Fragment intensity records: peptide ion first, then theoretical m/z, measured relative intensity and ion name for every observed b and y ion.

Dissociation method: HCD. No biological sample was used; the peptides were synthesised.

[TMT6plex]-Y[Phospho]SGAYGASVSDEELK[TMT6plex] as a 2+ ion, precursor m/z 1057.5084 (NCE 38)
<mz>376.276</mz><i>1000</i> "y1"
<mz>473.200</mz><i>480</i> "b1"
<mz>489.360</mz><i>510</i> "y2"
<mz>560.232</mz><i>210</i> "b2"
<mz>617.253</mz><i>270</i> "b3"
<mz>618.402</mz><i>230</i> "y3"
<mz>688.290</mz><i>440</i> "b4"
<mz>747.445</mz><i>510</i> "y4"
<mz>851.354</mz><i>300</i> "b5"
<mz>862.472</mz><i>120</i> "y5"
<mz>908.375</mz><i>240</i> "b6"
<mz>949.504</mz><i>300</i> "y6"
<mz>979.412</mz><i>220</i> "b7"
<mz>1066.444</mz><i>50</i> "b8"
<mz>1135.604</mz><i>180</i> "y8"
<mz>1165.513</mz><i>50</i> "b9"
<mz>1206.641</mz><i>60</i> "y9"
<mz>1263.663</mz><i>200</i> "y10"
<mz>1367.572</mz><i>140</i> "b11"
<mz>1426.726</mz><i>70</i> "y11"
<mz>1554.785</mz><i>40</i> "y13"
<mz>1625.657</mz><i>50</i> "b13"
<mz>1641.817</mz><i>50</i> "y14"

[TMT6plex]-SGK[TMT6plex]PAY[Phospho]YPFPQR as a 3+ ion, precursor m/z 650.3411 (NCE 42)
<mz>175.119</mz><i>960</i> "y1"
<mz>303.178</mz><i>70</i> "y2"
<mz>317.202</mz><i>180</i> "b1"
<mz>366.244</mz><i>470</i> "b3++"
<mz>374.224</mz><i>170</i> "b2"
<mz>400.230</mz><i>1000</i> "y3"
<mz>414.771</mz><i>40</i> "b4++"
<mz>450.289</mz><i>500</i> "b5++"
<mz>547.299</mz><i>100</i> "y4"
<mz>571.804</mz><i>680</i> "b6++"
<mz>644.352</mz><i>530</i> "y5"
<mz>653.336</mz><i>520</i> "b7++"
<mz>701.862</mz><i>60</i> "b8++"
<mz>731.482</mz><i>90</i> "b3"
<mz>775.396</mz><i>90</i> "b9++"
<mz>807.415</mz><i>110</i> "y6"
<mz>887.952</mz><i>50</i> "b11++"
<mz>1050.444</mz><i>40</i> "y7"
<mz>1121.482</mz><i>80</i> "y8"
<mz>1142.601</mz><i>20</i> "b6"
<mz>1218.534</mz><i>240</i> "y9"

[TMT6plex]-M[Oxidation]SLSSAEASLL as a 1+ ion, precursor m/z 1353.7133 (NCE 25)
<mz>377.206</mz><i>240</i> "b1"
<mz>464.238</mz><i>140</i> "b2"
<mz>577.322</mz><i>430</i> "b3"
<mz>664.354</mz><i>360</i> "b4"
<mz>751.386</mz><i>330</i> "b5"
<mz>822.423</mz><i>470</i> "b6"
<mz>951.465</mz><i>930</i> "b7"
<mz>977.515</mz><i>30</i> "y10"
<mz>1022.503</mz><i>1000</i> "b8"
<mz>1109.535</mz><i>880</i> "b9"
<mz>1222.619</mz><i>1000</i> "b10"

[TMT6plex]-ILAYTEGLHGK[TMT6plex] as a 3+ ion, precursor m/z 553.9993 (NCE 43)
<mz>285.682</mz><i>470</i> "y3++"
<mz>343.254</mz><i>250</i> "b1"
<mz>370.734</mz><i>20</i> "y5++"
<mz>376.276</mz><i>140</i> "y1"
<mz>433.297</mz><i>1000</i> "y2"
<mz>456.338</mz><i>290</i> "b2"
<mz>527.375</mz><i>500</i> "b3"
<mz>570.356</mz><i>250</i> "y3"
<mz>683.440</mz><i>20</i> "y4"
<mz>690.439</mz><i>220</i> "b4"
<mz>740.462</mz><i>40</i> "y5"
<mz>791.486</mz><i>110</i> "b5"
<mz>869.504</mz><i>20</i> "y6"
<mz>920.529</mz><i>70</i> "b6"
<mz>970.552</mz><i>10</i> "y7"
<mz>977.551</mz><i>150</i> "b7"
<mz>1090.635</mz><i>10</i> "b8"

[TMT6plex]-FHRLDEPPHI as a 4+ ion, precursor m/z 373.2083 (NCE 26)
<mz>132.102</mz><i>90</i> "y1"
<mz>224.138</mz><i>30</i> "b3+++"
<mz>232.137</mz><i>90</i> "y4++"
<mz>257.652</mz><i>50</i> "b2++"
<mz>269.161</mz><i>210</i> "y2"
<mz>300.175</mz><i>930</i> "b5+++"
<mz>335.703</mz><i>150</i> "b3++"
<mz>343.189</mz><i>250</i> "b6+++"
<mz>375.540</mz><i>210</i> "b7+++"
<mz>377.239</mz><i>70</i> "b1"
<mz>392.245</mz><i>30</i> "b4++"
<mz>449.758</mz><i>710</i> "b5++"
<mz>453.577</mz><i>30</i> "b9+++"
<mz>463.266</mz><i>220</i> "y4"
<mz>488.764</mz><i>60</i> "y8++"
<mz>514.280</mz><i>1000</i> "b6++"
<mz>562.806</mz><i>310</i> "b7++"

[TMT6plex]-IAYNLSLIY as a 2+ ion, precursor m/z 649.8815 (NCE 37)
<mz>182.081</mz><i>132</i> "y1"
<mz>295.165</mz><i>99</i> "y2"
<mz>343.254</mz><i>121</i> "b1"
<mz>414.291</mz><i>374</i> "b2"
<mz>577.355</mz><i>385</i> "b3"
<mz>691.398</mz><i>1000</i> "b4"
<mz>804.482</mz><i>385</i> "b5"
<mz>891.514</mz><i>890</i> "b6"
<mz>1004.598</mz><i>297</i> "b7"

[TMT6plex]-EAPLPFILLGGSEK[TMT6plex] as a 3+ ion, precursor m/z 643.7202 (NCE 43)
<mz>359.213</mz><i>80</i> "b1"
<mz>376.276</mz><i>200</i> "y1"
<mz>430.250</mz><i>180</i> "b2"
<mz>505.318</mz><i>80</i> "y2"
<mz>527.303</mz><i>70</i> "b3"
<mz>592.350</mz><i>80</i> "y3"
<mz>640.387</mz><i>1000</i> "b4"
<mz>649.372</mz><i>170</i> "y4"
<mz>706.393</mz><i>450</i> "y5"
<mz>737.440</mz><i>20</i> "b5"
<mz>819.477</mz><i>100</i> "y6"
<mz>884.508</mz><i>530</i> "b6"
<mz>932.561</mz><i>30</i> "y7"
<mz>997.592</mz><i>100</i> "b7"